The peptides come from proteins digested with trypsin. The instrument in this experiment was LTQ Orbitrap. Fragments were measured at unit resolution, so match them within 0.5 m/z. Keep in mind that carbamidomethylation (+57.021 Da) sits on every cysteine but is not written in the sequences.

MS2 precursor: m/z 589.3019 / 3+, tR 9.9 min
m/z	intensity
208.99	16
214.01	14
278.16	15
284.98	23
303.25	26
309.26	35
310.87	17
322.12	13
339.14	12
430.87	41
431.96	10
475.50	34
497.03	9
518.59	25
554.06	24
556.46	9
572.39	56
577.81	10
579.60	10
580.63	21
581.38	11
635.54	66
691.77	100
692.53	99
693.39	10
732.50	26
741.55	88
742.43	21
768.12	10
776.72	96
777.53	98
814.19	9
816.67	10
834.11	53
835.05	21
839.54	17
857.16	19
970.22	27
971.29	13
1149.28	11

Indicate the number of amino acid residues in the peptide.
15 residues in total.

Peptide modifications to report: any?
No modification to report.

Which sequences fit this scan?
VNAVIYMDKDGKEQR
Conf.: confident, 99%

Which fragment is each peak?
- 214.01: b2
- 303.25: y2
- 309.26: y5++
- 430.87: y7++
- 554.06: y9++
- 556.46: y14+++
- 635.54: y10++
- 691.77: y11++
- 732.50: y6 or b13++
- 741.55: y12++
- 768.12: y13-H2O++
- 776.72: y13++
- 834.11: y14++

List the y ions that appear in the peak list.
y2, y5, y7, y9, y10, y11, y12, y13 and y14.

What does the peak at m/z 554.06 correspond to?
Ion: y9++. m/z: 554.06. Corresponds to the last 9 residues (MDKDGKEQR), charge 2+.